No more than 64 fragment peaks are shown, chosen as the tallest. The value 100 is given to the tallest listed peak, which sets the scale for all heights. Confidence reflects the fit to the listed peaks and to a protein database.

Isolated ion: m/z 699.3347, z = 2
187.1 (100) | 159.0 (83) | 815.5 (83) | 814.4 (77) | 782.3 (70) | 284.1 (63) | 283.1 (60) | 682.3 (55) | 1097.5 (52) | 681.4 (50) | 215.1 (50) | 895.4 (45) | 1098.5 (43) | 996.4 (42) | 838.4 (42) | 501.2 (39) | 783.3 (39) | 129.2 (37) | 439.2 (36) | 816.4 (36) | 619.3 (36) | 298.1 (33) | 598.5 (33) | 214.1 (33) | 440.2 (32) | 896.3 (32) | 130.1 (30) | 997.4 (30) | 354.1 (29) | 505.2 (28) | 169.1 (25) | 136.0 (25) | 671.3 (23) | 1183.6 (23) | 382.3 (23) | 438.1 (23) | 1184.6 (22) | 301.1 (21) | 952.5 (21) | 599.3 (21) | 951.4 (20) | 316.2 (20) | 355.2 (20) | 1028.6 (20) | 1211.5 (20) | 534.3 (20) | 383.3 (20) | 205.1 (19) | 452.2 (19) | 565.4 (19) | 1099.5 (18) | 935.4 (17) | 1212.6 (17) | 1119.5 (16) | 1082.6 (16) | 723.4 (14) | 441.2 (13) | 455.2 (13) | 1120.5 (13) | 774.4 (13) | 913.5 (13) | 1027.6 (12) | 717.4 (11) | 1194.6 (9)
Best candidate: WNTTLYNGSWR
Confidence in the match: firm, 99%
Modified residues: none
Monoisotopic mass: 1396.6524 Da
Precursor error: +1.8 ppm
Share of listed intensity explained: 31%
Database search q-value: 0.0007
Protein match: Calpain-1 catalytic subunit (MGC81785, Q6AX93)
Protein positions: 366-376
Organism: Xenopus laevis
Order not shown by the fragments: G8-R11
Annotation:
* 136.0 = Imm-Y
* 283.1 = b2-H2O+
* 284.1 = b2-NH3+
* 301.1 = b2+
* 505.2 = y4+
* 619.3 = y5+
* 782.3 = y6+
* 783.3 = y6+ isotope
* 895.4 = y7+
* 896.3 = y7+ isotope
* 996.4 = y8+
* 997.4 = y8+ isotope
* 1097.5 = y9+
* 1098.5 = y9+ isotope
* 1194.6 = y10-NH3+
* 1211.5 = y10+
* 1212.6 = y10+ isotope

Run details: The sample under study is from Xenopus laevis. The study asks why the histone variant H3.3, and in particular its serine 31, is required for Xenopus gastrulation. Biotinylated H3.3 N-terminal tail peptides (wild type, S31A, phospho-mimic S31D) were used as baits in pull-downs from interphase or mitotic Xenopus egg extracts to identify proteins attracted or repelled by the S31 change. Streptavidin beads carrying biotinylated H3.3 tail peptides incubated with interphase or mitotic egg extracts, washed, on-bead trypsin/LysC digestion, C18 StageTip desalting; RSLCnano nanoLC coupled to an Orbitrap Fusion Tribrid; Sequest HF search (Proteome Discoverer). Experimental condition: material: egg extract; extract: biotinylated H3.3 N-terminal tail peptide pull-down, streptavidin beads. Protein cleavage by trypsin. Fragmented using HCD. Low-resolution MS/MS; allow 0.5 m/z on fragment masses.